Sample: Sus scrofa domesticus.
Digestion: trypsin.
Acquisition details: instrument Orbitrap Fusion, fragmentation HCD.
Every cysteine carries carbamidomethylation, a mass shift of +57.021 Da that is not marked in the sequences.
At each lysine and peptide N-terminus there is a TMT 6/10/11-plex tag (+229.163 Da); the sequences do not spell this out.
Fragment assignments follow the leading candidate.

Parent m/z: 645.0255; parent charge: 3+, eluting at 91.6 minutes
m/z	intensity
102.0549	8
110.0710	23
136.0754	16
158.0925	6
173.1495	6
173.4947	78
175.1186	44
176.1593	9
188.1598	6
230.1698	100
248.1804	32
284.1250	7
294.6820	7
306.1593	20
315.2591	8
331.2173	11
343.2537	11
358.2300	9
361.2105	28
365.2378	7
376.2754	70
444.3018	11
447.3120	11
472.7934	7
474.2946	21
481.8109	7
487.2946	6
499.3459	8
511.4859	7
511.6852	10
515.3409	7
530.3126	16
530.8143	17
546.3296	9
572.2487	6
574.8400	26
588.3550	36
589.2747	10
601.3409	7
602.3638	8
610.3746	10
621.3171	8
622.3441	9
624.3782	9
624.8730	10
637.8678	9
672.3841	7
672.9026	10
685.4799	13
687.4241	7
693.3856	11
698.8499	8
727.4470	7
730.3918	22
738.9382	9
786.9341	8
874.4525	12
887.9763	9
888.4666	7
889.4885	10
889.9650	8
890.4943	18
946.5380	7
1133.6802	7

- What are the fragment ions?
  175.1186 (y_1 +R); 306.1593 (y_2 +M); 589.2747 (y_5 +PGE); 946.5380 (y_6 +K); 530.3126 (y_7(2+) +L); 730.3918 (y_11(2+)); 786.9341 (y_12(2+) +I); 361.2105 (b_1 +M); 474.2946 (b_2 +I); 874.4525 (b_6); 672.9026 (b_8(2+) +LK); 158.0925 (y_1-17); 572.2487 (y_5-17); 284.1250 (int. PGE); 102.0549 (imm(E)); 230.1698 (cleaved tag); 530.8143 (y_7(2+) isotope)

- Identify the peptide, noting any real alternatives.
  MIPTSDLKPGEMR
ID confidence: 99%

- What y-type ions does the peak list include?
  y1, y2, y5, y6, y7, y11 and y12.

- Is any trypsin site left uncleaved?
  No missed cleavages.

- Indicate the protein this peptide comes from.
  Cytochrome c oxidase subunit 2 (MT-CO2, P50667), residues 122 to 134; it is shared, with other genes numbering 2.